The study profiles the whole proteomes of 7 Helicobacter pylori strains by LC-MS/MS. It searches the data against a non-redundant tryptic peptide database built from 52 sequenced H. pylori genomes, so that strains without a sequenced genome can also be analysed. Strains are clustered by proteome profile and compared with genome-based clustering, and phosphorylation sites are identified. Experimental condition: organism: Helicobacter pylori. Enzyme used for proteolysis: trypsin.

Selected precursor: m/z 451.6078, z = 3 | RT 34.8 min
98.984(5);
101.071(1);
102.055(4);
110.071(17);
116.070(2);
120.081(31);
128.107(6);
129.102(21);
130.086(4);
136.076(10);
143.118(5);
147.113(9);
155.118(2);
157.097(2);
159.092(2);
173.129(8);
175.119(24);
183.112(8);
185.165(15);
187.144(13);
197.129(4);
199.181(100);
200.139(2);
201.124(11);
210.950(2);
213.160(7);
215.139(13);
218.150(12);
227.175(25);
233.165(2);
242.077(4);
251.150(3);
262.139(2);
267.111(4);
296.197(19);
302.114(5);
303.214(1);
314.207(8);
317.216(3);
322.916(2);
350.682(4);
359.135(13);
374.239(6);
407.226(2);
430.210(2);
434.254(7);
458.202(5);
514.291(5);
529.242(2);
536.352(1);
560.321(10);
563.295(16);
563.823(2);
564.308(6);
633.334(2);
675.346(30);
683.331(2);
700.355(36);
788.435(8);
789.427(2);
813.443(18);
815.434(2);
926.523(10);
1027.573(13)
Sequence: ILVTLLHEMKR
Certainty: firm, 99%
Backbone bonds with an ion: 9 of 10
Matched peaks:
E immonium: 102.06
H immonium: 110.07
internal VT-CO: 173.13
y1+: 175.12
internal VT-H2O: 183.11
internal LV-CO: 185.17
internal TL-CO: 187.14
internal TL-H2O: 197.13
a2+: 199.18
internal VT: 201.12
internal LV: 213.16
internal TL: 215.14
b2+: 227.18
internal LH: 251.15
internal HE: 267.11
internal LVT-H2O: 296.20
y2+: 303.21
internal LVT: 314.21
y5++: 350.68
y6++: 407.23
y3+: 434.25
y8++: 514.29
y4+: 563.30
y9++: 563.82
y5-NH3+: 683.33
y5+: 700.36
y6+: 813.44
y7+: 926.52
y8+: 1027.57